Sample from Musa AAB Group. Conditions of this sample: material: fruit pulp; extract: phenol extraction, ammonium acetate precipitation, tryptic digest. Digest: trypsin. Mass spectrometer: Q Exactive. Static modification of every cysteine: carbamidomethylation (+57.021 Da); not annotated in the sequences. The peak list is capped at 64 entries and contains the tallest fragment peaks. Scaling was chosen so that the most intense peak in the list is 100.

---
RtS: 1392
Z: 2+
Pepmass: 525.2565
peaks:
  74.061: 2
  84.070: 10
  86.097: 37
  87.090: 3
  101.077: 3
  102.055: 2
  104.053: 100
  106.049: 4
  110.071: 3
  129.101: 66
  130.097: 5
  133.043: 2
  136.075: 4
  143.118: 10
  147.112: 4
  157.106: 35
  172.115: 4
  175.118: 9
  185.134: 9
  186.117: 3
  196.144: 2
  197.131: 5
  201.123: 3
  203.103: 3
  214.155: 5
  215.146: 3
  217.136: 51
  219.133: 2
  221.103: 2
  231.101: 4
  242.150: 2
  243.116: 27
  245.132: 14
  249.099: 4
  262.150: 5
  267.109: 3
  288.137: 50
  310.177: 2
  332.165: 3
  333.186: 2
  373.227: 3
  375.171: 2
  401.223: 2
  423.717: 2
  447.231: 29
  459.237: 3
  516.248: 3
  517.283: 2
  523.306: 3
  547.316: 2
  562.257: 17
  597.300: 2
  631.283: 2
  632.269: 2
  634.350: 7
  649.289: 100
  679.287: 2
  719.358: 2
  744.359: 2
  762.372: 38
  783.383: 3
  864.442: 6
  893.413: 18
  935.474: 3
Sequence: GVMISDGQSR, 0.70 or GVMLSDGQSR, 0.30
Precursor neutral mass: 1048.498 Da
Annotated peaks under the best match: 86.097: immonium L/I | 104.053: immonium M | 129.101: a2 | 175.118: y1 | 201.123: int(IS) | 217.136: int(MI-CO) | 245.132: int(MI) | 262.150: y2 | 288.137: b3 | 332.165: int(MIS) | 373.227: a4 | 401.223: b4 | 447.231: y4 | 516.248: prec-H2O^2 | 562.257: y5 | 631.283: y6-H2O | 649.289: y6 | 744.359: y7-H2O | 762.372: y7 | 893.413: y8